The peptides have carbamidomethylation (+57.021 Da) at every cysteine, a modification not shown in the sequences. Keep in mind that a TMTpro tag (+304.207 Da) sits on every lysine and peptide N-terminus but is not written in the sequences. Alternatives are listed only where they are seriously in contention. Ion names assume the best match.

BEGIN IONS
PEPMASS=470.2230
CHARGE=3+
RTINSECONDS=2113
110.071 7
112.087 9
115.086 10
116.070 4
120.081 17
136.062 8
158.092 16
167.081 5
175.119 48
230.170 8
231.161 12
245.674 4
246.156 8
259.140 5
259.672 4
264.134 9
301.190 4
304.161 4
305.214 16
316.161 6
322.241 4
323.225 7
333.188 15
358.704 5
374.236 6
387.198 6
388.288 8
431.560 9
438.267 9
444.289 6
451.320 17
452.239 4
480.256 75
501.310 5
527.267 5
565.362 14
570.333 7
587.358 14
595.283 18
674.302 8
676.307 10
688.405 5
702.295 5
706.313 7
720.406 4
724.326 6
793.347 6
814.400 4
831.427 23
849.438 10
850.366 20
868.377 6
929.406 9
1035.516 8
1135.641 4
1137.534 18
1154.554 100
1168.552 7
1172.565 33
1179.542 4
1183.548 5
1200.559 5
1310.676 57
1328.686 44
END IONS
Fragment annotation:
y1 175.119
y3 333.188
y4 480.256
y5 595.283
y6 724.326
b1(2+) 231.161
b2(2+) 259.672
b5 929.406
y1-17 158.092
y2-17 259.140
y3-17 316.161
y6-18 706.313
y7-98 793.347
y8-98 850.366
b2-17 501.310
b3-98 587.358
b4-98(2+) 358.704
b5-98 831.427
b7-98 1035.516
imm. R-17 112.087
imm. F 120.081
cleaved tag 305.214
Candidate: RGS[Phospho]EDFGTR, probability 0.99
Mods: phosphorylation on S3; Calculated monoisotopic mass: 1407.6468 Da; Matched intensity: 41%; Backbone bonds with an ion: 7 of 8; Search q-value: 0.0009; Organism: Mus musculus; Measured neutral mass: 1407.647 Da

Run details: Sample source (organism): Mus musculus. The digest was prepared with trypsin. The mass spectrometer used for acquisition was Orbitrap Fusion Lumos.